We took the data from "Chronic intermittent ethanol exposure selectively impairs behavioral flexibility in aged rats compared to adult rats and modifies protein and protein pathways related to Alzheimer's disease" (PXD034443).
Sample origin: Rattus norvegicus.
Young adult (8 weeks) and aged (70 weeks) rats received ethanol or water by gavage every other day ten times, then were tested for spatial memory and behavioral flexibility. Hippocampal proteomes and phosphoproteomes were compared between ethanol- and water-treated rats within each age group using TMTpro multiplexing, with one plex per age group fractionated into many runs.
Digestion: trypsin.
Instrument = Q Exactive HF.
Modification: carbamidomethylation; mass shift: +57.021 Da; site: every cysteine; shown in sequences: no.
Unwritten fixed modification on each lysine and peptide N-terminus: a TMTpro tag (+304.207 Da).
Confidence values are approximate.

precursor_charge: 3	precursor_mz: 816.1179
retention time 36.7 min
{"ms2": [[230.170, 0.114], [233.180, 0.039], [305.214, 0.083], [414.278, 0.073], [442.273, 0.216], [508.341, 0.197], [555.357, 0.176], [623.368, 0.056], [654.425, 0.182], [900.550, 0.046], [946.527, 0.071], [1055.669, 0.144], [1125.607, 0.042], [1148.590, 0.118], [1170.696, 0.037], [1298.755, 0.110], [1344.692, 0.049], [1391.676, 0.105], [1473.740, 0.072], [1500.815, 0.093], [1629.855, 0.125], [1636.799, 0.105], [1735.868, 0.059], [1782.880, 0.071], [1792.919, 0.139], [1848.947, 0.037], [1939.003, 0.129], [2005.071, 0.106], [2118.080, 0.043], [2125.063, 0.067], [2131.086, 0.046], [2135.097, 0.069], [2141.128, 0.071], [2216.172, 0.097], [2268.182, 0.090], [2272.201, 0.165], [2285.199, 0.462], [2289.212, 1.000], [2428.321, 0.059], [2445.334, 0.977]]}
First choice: HLVYESDQDKDGK
Reliability: 99%
Monoisotopic mass: 2445.3321 Da | Mass error: -0.1 ppm | Explained intensity: 36% | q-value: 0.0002 | Measured neutral mass: 2445.332 Da | Residues whose order the peaks leave open: S6-D7, G12-K13
Fragment ions:
ion	m/z
y2+	508.341
y3+	623.368
y4+	1055.669
y5+	1170.696
y6+	1298.755
y8+	1500.815
y9+	1629.855
y10+	1792.919
y12+	2005.071
b1+	442.273
b2+	555.357
b3+	654.425
b5+	946.527
b7+	1148.590
b9+	1391.676
b11+	1939.003
a1+	414.278
intact tag	305.214